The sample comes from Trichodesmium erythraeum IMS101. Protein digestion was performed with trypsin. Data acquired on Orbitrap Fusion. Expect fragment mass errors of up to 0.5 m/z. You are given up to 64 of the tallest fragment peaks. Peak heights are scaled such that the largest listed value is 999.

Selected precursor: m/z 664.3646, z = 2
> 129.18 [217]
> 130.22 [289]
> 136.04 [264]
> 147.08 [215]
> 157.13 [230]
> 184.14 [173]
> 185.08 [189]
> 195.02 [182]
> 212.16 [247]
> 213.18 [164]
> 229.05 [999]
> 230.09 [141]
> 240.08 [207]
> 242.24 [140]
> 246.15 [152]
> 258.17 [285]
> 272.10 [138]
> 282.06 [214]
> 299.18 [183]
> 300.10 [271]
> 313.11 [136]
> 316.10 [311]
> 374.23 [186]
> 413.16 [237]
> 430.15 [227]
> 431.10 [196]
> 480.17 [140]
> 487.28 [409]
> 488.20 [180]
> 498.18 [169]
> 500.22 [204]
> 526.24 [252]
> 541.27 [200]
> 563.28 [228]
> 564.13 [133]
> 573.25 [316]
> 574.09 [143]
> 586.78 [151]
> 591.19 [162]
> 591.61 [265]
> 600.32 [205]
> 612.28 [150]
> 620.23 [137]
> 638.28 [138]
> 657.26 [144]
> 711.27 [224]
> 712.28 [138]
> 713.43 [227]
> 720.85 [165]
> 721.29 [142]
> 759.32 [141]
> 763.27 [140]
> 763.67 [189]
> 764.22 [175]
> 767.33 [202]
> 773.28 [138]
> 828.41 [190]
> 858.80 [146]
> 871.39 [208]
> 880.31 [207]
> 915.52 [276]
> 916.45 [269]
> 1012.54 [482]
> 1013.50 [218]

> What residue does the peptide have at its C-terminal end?
Lysine, i.e. K.

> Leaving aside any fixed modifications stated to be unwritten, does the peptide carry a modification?
Nope.

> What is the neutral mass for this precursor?
Neutral mass = 2 × (m/z − 1.00728) = 1326.715 Da.

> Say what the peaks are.
147.08 -> y1 | 246.15 -> y2 | 374.23 -> y3 | 487.28 -> y4 | 600.32 -> y5 | 713.43 -> y6 | 828.41 -> y7 | 915.52 -> y8 | 1012.54 -> y9 | 229.05 -> b2 | 316.10 -> b3 | 413.16 -> b4 | 500.22 -> b5 | 711.27 -> b7-NH3 | 488.20 -> y4 13C | 1013.50 -> y9 13C

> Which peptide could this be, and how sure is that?
NNSPSDLILQVK 99%

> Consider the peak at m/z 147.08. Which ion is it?
m/z 147.08 is due to y1, that is, the last residue (K), charge 1+.

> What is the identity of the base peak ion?
Peak m/z 229.05 -> b2: the first 2 residues (NN), charge 1+.